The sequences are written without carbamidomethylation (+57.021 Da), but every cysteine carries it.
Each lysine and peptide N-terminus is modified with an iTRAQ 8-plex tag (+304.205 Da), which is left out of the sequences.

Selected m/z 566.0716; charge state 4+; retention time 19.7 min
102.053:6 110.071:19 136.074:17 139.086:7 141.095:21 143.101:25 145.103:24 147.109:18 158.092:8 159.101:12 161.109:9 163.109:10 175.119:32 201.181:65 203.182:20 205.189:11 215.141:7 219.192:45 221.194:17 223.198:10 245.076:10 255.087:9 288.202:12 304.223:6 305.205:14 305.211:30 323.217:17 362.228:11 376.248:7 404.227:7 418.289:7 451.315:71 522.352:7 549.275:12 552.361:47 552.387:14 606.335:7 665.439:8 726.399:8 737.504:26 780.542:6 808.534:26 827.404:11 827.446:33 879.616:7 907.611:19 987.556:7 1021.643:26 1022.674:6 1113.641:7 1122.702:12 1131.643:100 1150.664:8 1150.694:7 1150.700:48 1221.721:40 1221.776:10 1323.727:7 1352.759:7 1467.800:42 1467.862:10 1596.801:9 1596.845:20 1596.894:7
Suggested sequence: KAVNEAMDELTK [90%]
Mods: only the fixed ones
Chemical formula: C77[13C]21H169N24[15N]3O30S
Calculated monoisotopic mass: 2260.2865 Da
Bonds covered: 11 of 11
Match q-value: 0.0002
Marked peaks: y1 = 451.315, y2 = 552.361, y3 = 665.439, b1 = 737.504, b2 = 808.534, b3 = 907.611, b4 = 1021.643, b5 = 1150.700, b6 = 1221.721, b7 = 1352.759, b8 = 1467.800, b9 = 1596.845, a2 = 780.542, a3 = 879.616, a5 = 1122.702, imm. E = 102.053, cleaved tag = 305.211

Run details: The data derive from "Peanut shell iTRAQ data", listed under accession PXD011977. The sample comes from Arachis hypogaea. The sample: run type: fraction series; material: shell; extract: high-pH reversed-phase peptide fraction; itraq channels: mixed treatment conditions. Digestion enzyme: trypsin. The mass spectrometer used for acquisition was TripleTOF 5600.